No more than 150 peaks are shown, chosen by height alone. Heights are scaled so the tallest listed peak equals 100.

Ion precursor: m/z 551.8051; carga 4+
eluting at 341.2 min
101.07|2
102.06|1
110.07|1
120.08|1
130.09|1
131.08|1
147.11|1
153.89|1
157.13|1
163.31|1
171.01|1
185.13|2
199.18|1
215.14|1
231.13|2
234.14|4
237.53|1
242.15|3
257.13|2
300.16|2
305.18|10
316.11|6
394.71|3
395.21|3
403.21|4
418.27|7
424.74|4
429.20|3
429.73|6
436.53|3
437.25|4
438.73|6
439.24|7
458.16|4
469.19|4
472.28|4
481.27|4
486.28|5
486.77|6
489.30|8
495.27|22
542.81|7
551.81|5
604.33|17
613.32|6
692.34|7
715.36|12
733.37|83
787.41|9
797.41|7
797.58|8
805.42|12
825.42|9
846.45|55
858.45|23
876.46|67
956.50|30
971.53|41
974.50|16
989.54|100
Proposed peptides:
#1 EKHPEALALLQQIEDALASK [99%]
Modifications: none | Molecular formula: C97H162N26O32 | Precursor mass error: +2.9 ppm | Source protein: PCI domain-containing protein (BN1205_040520, B6KP08) | Position in protein: 56-75 | Order not shown by the fragments: E1-A6, L10-Q12
Fragment annotation: 147.11 is y1; 234.14 is y2; 305.18 is y3; 418.27 is y4; 489.30 is y5; 604.33 is y6; 733.37 is y7; 846.45 is y8; 692.34 is b6; 805.42 is b7; 403.21 is b7++; 876.46 is b8; 438.73 is b8++; 989.54 is b9; 495.27 is b9++; 858.45 is b15++; 130.09 is y1-NH3; 472.28 is y5-NH3; 715.36 is y7-H2O; 956.50 is y9-H2O; 787.41 is b7-H2O; 429.73 is b8-H2O++; 971.53 is b9-H2O; 542.81 is b10-H2O++; 102.06 is a1; 157.13 is internal-AL-CO; 185.13 is internal-AL; 242.15 is internal-LQ; 257.13 is internal-QQ; 300.16 is internal-DAL; 316.11 is internal-EDA; 429.20 is internal-IEDA; 101.07 is imm. Q; 110.07 is imm. H

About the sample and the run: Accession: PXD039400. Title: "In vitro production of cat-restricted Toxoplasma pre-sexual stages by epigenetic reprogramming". Organisms in this study: Homo sapiens and Toxoplasma gondii RH. Recorded for this sample: strain: RH AP2XII-1 mAID / AP2XI-2 mAID; material: infected human foreskin fibroblast cells; genotype: AP2XII-1 and AP2XI-2 conditional double knockdown (auxin-inducible degron); treatment: indole-3-acetic acid (AP2 depletion); time: 48 h; medium: DMEM with 10% fetal bovine serum. The enzyme used for digestion was trypsin. The measurements were made on Q Exactive HF.